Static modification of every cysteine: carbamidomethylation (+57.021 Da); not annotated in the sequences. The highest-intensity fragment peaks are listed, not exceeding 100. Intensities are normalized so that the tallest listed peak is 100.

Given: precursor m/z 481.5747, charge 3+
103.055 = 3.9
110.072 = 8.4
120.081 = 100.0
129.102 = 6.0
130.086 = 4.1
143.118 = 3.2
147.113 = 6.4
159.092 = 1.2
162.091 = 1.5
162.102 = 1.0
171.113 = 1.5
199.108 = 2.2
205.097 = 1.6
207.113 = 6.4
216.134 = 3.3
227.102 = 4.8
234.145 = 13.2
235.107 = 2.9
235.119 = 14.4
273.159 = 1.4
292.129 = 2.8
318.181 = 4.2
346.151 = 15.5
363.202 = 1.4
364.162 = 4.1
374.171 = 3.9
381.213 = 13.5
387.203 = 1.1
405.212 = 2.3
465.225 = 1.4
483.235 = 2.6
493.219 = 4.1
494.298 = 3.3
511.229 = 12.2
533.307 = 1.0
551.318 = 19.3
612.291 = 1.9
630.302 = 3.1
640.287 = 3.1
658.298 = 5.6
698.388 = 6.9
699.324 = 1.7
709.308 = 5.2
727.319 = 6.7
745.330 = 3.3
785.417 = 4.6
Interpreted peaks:
y1: 147.113
y2: 234.145
y3: 381.213
y4: 494.298
y5: 551.318
y6: 698.388
y7: 785.417
b2: 235.119
b3: 364.162
b4: 511.229
b5: 658.298
b6: 745.330
y1-H2O: 129.102
y1-NH3: 130.086
y2-H2O: 216.134
y3-H2O: 363.202
y5-H2O: 533.307
b3-H2O: 346.151
b4-H2O: 493.219
b5-H2O: 640.287
b6-H2O: 727.319
a4: 483.235
a5: 630.302
GL-CO internal: 143.118
GL internal: 171.113
PE-CO internal: 199.108
FG internal: 205.097
FS-CO internal: 207.113
PE internal: 227.102
FS internal: 235.107
SFG internal: 292.129
FGL internal: 318.181
PEF internal: 374.171
SFGL internal: 405.212
imm(H): 110.072
imm(F): 120.081
Candidate sequences:
  HPEFFSFGLFSK | 0.99
Mods: none; Molecular formula: C72H95N15O17; Theoretical neutral mass: 1441.7030 Da; Bonds covered: 10 of 11; Protein's organism: Dicentrarchus labrax

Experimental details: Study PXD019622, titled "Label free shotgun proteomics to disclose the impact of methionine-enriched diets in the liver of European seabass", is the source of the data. The sample is from Dicentrarchus labrax. Recorded for this sample: material: liver; time: 85 days of feeding. The protease here was trypsin. The data come from Q Exactive.